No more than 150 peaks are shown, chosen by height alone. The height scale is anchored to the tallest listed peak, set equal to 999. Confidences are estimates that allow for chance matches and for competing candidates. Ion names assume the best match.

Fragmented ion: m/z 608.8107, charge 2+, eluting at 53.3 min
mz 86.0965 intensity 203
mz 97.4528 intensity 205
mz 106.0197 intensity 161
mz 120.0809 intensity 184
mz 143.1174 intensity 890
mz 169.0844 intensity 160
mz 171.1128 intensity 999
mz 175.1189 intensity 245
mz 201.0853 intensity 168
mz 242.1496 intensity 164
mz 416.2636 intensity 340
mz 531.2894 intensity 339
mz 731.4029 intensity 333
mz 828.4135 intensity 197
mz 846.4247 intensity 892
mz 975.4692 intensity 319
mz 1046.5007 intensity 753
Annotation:
m/z 175.12: y1 +R
m/z 416.26: y4 +AGI
m/z 531.29: y5 +D
m/z 731.40: y7 +TV
m/z 846.42: y8 +D
m/z 975.47: y9 +E
m/z 1046.50: y10 +A
m/z 171.11: b2 +VA
m/z 242.15: b3 +A
m/z 828.41: y8-H2O
m/z 143.12: a2
m/z 201.09: internal AE
m/z 86.10: imm. L/I
Best hit: VAAEDTVDAGIR
Match confidence: 99%
Alternatives: none found
Share of listed intensity explained: 89%
Bonds covered: 7 of 11
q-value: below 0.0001
Order taken from the database: V1-A2, T6-V7, A9-I11

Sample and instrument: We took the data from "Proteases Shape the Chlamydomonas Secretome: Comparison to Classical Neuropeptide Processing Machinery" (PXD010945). Material from Chlamydomonas reinhardtii was analysed. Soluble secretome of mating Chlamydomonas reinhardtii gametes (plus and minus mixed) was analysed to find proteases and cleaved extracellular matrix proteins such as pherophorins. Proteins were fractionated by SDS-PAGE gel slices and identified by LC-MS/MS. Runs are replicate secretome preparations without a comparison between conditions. The protease used was trypsin. Measurements were performed with Orbitrap Fusion as the instrument.